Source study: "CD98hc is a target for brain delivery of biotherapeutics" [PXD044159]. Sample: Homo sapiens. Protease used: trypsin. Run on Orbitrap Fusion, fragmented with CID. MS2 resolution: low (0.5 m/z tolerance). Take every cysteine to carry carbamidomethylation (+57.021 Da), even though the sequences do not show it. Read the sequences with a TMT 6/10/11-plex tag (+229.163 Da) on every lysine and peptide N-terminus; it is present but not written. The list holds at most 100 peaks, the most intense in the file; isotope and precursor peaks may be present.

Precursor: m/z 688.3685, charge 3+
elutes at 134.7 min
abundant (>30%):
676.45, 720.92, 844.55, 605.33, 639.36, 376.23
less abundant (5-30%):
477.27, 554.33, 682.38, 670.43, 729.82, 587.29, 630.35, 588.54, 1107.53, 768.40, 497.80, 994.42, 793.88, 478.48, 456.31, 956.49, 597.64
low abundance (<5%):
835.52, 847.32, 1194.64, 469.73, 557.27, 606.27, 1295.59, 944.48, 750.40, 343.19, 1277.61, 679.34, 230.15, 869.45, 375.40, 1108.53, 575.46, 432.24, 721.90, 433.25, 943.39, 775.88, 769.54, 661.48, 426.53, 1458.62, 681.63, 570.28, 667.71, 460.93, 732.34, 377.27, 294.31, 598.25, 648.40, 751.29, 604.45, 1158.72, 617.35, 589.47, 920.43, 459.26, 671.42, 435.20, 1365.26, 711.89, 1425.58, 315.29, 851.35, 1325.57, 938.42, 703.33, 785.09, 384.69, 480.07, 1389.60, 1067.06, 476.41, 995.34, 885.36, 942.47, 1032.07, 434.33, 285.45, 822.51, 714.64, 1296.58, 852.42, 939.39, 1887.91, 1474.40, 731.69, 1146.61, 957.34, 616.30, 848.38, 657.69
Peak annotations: y1 376.23; y2 477.27; y3 605.33; y4 768.40; y5 869.45; y6 956.49; b5 732.34; b6 847.32; b7 994.42; b7++ 497.80; b8 1107.53; b8++ 554.33; b9 1194.64; b10 1295.59; b10++ 648.40; b11 1458.62; b11++ 729.82; b12++ 793.88; b13++ 844.55; y3-H2O 587.29; y4-H2O 750.40; b10-H2O 1277.61; b10-H2O++ 639.36; b11-H2O++ 720.92; b13-H2O++ 835.52; precursor-H2O+++ 682.38; y1 13C 377.27; y3 13C 606.27; y4-H2O 13C 751.29; y4 13C 769.54; b6 13C 848.38; y6 13C 957.34; b7 13C 995.34; b8 13C 1108.53; b10 13C 1296.58
Suggested sequence: TCGIADFLSTYQTK
Conf.: very strong, 99%
Could also be: n/a
Modified residues: only the fixed ones | Calculated mass: 2062.0811 Da | Precursor mass error: +1.3 ppm | Cleavages seen: 9 of 13 | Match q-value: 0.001 | Peptide ends: one end was not made by the enzyme | Residues whose order the peaks leave open: T1-A5